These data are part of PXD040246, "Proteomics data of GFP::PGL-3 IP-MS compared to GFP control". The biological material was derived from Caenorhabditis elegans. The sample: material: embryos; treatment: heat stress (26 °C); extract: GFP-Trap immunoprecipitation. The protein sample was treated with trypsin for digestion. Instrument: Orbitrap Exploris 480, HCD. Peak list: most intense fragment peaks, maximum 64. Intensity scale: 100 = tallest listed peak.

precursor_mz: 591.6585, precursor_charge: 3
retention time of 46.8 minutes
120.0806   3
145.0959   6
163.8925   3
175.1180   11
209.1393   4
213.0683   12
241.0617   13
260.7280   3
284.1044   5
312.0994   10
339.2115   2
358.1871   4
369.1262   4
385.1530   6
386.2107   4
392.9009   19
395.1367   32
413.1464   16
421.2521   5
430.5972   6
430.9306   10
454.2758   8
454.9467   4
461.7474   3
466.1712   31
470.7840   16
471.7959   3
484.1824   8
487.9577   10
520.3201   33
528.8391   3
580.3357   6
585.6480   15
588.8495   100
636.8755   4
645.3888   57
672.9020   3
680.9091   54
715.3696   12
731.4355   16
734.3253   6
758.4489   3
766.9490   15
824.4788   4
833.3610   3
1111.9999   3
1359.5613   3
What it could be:
* C[Pyro-carbamidomethyl]PATAIHVVSVLRPNR - moderate, 75%
* something unlisted - very low, 25%
Interpreted peaks: [(175.12, "y1"), (213.07, "a2"), (241.06, "b2"), (284.10, "a3"), (312.10, "b3"), (385.15, "a4"), (386.21, "y3"), (395.14, "b4-H2O"), (413.15, "b4"), (421.25, "y7 2+"), (466.17, "b5-H2O"), (470.78, "y8 2+"), (484.18, "b5"), (487.96, "y13 3+"), (520.32, "y9 2+"), (580.34, "y10-NH3 2+"), (585.65, "precursor-H2O 3+"), (588.85, "y10 2+"), (636.88, "y11-NH3 2+"), (645.39, "y11 2+"), (680.91, "y12 2+"), (731.44, "y13 2+"), (734.33, "b7"), (766.95, "y14 2+")]